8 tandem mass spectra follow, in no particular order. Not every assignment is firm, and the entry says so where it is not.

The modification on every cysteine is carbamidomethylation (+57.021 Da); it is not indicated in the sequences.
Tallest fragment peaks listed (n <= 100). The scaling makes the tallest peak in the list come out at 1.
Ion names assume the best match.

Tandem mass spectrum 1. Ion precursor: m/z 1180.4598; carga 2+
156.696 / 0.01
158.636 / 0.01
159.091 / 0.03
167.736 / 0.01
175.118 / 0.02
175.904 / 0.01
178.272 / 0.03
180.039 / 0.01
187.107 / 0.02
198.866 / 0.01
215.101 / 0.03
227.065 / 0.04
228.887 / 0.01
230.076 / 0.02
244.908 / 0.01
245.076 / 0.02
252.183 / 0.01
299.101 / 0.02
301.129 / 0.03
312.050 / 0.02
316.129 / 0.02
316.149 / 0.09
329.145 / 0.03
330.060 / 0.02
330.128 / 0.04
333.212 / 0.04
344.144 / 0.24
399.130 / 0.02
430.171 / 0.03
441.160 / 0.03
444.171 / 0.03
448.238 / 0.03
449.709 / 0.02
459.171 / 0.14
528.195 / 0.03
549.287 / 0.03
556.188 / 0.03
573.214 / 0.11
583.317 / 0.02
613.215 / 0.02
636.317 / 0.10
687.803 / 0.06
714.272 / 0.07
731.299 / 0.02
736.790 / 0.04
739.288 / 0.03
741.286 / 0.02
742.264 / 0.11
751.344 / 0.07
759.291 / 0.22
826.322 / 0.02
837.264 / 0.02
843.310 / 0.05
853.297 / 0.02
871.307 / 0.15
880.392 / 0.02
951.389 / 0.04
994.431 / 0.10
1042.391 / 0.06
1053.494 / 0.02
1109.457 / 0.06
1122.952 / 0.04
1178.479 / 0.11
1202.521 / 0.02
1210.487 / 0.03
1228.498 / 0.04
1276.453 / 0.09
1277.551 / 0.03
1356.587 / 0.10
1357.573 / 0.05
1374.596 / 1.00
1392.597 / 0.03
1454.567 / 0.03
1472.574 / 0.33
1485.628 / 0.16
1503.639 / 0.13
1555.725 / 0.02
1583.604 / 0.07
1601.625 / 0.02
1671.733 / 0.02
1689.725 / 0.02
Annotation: 159.091 -> immonium W, 187.107 -> int SV, 215.101 -> int DV, 227.065 -> b2-H2O+, 230.076 -> int DN, 245.076 -> b2+, 301.129 -> int NW, 316.129 -> int WE, 316.149 -> a3+, 329.145 -> int VDN, 330.128 -> int DVD, 333.212 -> y3+, 344.144 -> b3+, 430.171 -> int NWE, 441.160 -> b4-H2O+, 444.171 -> int DVDN, 448.238 -> y4+, 459.171 -> b4+, 549.287 -> y5+, 556.188 -> b5-NH3+, 573.214 -> b5+, 636.317 -> y6+, 687.803 -> y13-H3PO4++, 731.299 -> a6+, 736.790 -> y13++, 741.286 -> b6-H2O+, 742.264 -> b6-NH3+, 751.344 -> y7+, 759.291 -> b6+, 871.307 -> b7-NH3+, 880.392 -> y8+, 994.431 -> y9+, 1109.457 -> y10+, 1178.479 -> y11-H3PO4+, 1276.453 -> y11+, 1277.551 -> y12-H3PO4+, 1374.596 -> y13-H3PO4+, 1454.567 -> y13-H2O+, 1472.574 -> y13+, 1503.639 -> y14-H3PO4+, 1583.604 -> y14-H2O+, 1601.625 -> y14+, 1689.725 -> y15-H3PO4+
Proposed peptides:
* (ac)-SDVDNWEPVS(ph)DNEDSTDSVK (0.99)
Monoisotopic mass: 2358.9013 Da; Precursor mass error: +1.6 ppm; Observed mass: 2358.905 Da; Residues the ladder does not order: S1-D2, P8-V9, S18-K20

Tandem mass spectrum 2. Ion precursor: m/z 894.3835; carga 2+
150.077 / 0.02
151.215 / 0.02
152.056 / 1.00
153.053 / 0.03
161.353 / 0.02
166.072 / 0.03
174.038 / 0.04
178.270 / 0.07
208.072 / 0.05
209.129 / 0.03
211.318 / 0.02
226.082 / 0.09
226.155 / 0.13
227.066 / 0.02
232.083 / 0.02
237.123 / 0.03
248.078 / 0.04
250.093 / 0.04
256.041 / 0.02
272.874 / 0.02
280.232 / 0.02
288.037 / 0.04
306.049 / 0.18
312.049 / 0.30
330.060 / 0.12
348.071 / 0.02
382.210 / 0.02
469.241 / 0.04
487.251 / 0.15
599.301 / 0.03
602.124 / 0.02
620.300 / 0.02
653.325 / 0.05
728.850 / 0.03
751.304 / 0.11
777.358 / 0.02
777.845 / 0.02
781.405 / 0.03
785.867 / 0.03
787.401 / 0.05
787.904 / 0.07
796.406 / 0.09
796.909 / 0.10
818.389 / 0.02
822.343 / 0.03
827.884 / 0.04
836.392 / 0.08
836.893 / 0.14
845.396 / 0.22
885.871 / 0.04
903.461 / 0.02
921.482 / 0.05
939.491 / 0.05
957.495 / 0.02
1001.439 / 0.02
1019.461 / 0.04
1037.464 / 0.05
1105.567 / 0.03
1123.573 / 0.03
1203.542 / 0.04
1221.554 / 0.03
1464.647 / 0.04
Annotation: no ion series assigned
Proposed peptides: none found
Observed mass: 1786.752 Da

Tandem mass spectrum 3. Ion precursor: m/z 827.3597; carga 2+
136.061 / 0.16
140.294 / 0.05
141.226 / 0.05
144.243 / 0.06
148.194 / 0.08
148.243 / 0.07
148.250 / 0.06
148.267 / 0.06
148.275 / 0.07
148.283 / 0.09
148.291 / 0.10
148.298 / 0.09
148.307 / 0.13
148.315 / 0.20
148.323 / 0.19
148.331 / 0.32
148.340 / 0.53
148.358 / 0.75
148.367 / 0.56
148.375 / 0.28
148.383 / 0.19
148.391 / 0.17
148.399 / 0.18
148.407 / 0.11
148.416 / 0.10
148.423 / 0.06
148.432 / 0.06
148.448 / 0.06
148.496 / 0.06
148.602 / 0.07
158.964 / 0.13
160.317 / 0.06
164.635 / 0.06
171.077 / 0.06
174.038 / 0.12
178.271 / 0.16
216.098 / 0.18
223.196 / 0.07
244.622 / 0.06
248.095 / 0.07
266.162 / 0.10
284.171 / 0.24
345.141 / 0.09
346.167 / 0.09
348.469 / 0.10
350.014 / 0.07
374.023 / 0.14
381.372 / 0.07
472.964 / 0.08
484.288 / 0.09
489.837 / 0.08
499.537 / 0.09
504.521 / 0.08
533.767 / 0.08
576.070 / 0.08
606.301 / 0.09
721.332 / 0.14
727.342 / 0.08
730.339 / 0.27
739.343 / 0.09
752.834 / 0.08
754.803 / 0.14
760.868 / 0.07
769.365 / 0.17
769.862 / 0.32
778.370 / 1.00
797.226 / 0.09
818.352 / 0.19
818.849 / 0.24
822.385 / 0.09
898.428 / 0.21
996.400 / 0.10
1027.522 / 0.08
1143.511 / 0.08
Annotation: 216.098 -> b2+, 266.162 -> y2-H2O+, 284.171 -> y2+, 345.141 -> b3+, 484.288 -> y4+, 606.301 -> y11-H3PO4++, 727.342 -> b7-H3PO4+, 778.370 -> precursor-H3PO4++, 818.352 -> precursor-H2O++, 818.849 -> precursor-NH3++, 898.428 -> y8-H3PO4+, 996.400 -> y8+
Proposed peptides:
* NTEANKS(ph)DTESLHK (0.75)
* NTEANKSDT(ph)ESLHK (0.20)
The peaks do not settle the modification site.
Observed mass: 1652.705 Da

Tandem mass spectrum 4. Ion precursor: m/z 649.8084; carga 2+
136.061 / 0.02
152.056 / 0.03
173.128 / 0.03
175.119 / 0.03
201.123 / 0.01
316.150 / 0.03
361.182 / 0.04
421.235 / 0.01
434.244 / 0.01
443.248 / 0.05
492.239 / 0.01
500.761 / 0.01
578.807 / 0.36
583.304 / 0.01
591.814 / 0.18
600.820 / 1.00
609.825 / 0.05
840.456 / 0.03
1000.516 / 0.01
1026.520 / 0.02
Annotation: no ion series assigned
Proposed peptides: no peptide assigned
Observed mass: 1297.602 Da

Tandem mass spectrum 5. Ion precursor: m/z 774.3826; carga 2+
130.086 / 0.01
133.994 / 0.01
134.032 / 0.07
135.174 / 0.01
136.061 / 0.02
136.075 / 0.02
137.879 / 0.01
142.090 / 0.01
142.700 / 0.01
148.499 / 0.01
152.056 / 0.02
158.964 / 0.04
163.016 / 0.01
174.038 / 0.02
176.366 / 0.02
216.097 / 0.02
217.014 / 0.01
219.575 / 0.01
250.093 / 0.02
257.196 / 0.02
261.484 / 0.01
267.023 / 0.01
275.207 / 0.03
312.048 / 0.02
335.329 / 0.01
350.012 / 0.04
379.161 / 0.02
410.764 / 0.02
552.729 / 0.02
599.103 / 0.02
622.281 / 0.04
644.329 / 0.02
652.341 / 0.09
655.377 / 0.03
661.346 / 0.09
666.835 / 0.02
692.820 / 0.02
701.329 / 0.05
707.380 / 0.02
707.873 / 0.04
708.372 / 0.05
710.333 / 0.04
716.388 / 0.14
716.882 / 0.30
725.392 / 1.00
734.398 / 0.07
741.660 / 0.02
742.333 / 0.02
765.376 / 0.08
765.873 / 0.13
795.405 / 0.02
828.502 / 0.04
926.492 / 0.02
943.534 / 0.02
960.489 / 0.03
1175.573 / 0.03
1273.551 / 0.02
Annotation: 130.086 -> y1-NH3+, 136.075 -> immonium Y, 216.097 -> b2+, 257.196 -> y2-H2O+, 275.207 -> y2+, 379.161 -> b3+, 622.281 -> b5+, 652.341 -> b11-H3PO4++, 666.835 -> y10++, 692.820 -> b11-NH3++, 701.329 -> b11++, 725.392 -> precursor-H3PO4++, 765.376 -> precursor-H2O++, 765.873 -> precursor-NH3++, 828.502 -> y7-H3PO4+, 943.534 -> y8-H3PO4+, 960.489 -> b8-H3PO4+, 1175.573 -> b10-H3PO4+, 1273.551 -> b10+
Proposed peptides:
* NTYKDRS(ph)LTNKK (0.80)
* NTYKDRSLT(ph)NKK (0.15)
The peaks do not settle the modification site.
Observed mass: 1546.751 Da

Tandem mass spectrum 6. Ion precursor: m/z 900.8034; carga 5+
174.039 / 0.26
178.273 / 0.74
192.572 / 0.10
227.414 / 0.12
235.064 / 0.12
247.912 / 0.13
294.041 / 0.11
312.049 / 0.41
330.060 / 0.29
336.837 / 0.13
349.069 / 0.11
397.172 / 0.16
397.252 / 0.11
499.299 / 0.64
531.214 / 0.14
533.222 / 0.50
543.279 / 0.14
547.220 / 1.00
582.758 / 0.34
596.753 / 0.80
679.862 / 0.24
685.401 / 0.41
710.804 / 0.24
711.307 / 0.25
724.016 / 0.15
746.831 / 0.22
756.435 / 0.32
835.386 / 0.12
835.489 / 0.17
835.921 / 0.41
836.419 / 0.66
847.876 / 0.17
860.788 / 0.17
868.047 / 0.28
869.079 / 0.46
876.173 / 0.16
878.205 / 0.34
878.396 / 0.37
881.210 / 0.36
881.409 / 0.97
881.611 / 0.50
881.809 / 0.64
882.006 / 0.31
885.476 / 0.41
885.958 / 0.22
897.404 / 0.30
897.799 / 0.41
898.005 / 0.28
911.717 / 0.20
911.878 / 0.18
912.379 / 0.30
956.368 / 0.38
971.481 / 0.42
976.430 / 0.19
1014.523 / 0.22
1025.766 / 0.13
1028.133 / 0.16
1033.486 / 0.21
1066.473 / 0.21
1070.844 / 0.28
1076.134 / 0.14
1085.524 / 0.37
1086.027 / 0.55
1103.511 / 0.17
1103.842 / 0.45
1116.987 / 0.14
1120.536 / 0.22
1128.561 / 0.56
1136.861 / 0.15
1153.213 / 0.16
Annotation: no ion series assigned
Proposed peptides: not identified
Observed mass: 4498.981 Da

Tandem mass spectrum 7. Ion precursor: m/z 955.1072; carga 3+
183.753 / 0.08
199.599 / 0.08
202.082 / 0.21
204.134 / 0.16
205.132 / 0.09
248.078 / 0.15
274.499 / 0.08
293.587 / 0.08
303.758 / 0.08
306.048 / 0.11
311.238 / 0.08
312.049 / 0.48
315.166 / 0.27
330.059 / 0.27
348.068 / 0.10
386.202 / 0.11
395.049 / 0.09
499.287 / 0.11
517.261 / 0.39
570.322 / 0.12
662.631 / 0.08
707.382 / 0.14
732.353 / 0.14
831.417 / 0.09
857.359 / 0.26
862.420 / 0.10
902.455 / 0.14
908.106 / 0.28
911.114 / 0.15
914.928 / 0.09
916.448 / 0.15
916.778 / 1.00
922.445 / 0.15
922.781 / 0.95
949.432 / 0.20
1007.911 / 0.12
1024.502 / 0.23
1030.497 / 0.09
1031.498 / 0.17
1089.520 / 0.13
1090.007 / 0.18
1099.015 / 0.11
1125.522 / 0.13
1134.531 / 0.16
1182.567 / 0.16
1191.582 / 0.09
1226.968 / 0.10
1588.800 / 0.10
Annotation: 202.082 -> b2+, 204.134 -> y2+, 315.166 -> b3+, 386.202 -> b4+, 499.287 -> b5+, 517.261 -> y5+, 570.322 -> b6+, 707.382 -> b7+, 732.353 -> y7+, 831.417 -> y8+, 902.455 -> y9+, 922.445 -> precursor-H3PO4+++, 949.432 -> precursor-NH3+++, 1024.502 -> b10+, 1031.498 -> y10+
Proposed peptides:
* SNIALAHSETPTSS(ph)NNKEAVSQPSEGK (0.40)
* SNIALAHSETPTS(ph)SNNKEAVSQPSEGK (0.35)
* SNIALAHSETPT(ph)SSNNKEAVSQPSEGK (0.15)
The peaks do not settle the modification site.
Observed mass: 2862.300 Da

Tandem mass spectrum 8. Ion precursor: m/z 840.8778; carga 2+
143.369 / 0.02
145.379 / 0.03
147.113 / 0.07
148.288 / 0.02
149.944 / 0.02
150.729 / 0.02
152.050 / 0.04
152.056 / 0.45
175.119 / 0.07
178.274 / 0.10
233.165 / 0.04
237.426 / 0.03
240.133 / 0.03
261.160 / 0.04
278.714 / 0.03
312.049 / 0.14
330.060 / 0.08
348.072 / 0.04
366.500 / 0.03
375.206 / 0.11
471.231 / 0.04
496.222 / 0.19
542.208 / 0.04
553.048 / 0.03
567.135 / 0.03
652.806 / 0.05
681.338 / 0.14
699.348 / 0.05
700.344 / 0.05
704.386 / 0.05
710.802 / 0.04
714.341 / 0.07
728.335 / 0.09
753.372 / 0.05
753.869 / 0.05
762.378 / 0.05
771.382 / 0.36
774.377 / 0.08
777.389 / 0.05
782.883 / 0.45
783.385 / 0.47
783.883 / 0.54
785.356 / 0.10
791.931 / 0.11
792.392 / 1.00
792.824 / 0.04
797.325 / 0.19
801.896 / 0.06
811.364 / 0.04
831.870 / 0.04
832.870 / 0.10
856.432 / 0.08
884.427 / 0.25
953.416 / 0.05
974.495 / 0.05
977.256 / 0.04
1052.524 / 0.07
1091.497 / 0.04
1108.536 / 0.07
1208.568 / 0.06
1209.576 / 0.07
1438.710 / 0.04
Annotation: 147.113 -> y1+, 233.165 -> a2+, 261.160 -> b2+, 375.206 -> b3+, 542.208 -> y4+, 699.348 -> y7-H3PO4+, 700.344 -> a6+, 710.802 -> y13++, 728.335 -> b6+, 785.356 -> b7+, 797.325 -> y7+, 831.870 -> precursor-H2O++, 856.432 -> a8+, 884.427 -> b8+, 953.416 -> y9+, 1052.524 -> b10+, 1208.568 -> b12-H3PO4+, 1209.576 -> b12-H3PO4+ isotope
Proposed peptides:
* LFNTDHGVPASS(ph)PMK (0.90)
* LFNTDHGVPAS(ph)SPMK (0.10)
The peaks do not settle the modification site.
Monoisotopic mass: 1679.7379 Da; Precursor mass error: +1.9 ppm; Observed mass: 1679.741 Da; Residues the ladder does not order: L1-F2, T4-H6, P9-A10, S12-M14

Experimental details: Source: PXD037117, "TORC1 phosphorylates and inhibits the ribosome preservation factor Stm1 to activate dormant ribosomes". The study's record names Saccharomyces cerevisiae and Homo sapiens. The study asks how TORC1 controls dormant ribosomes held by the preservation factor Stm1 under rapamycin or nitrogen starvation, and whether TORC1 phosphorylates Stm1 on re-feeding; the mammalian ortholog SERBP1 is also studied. MS used: Orbitrap Fusion Lumos.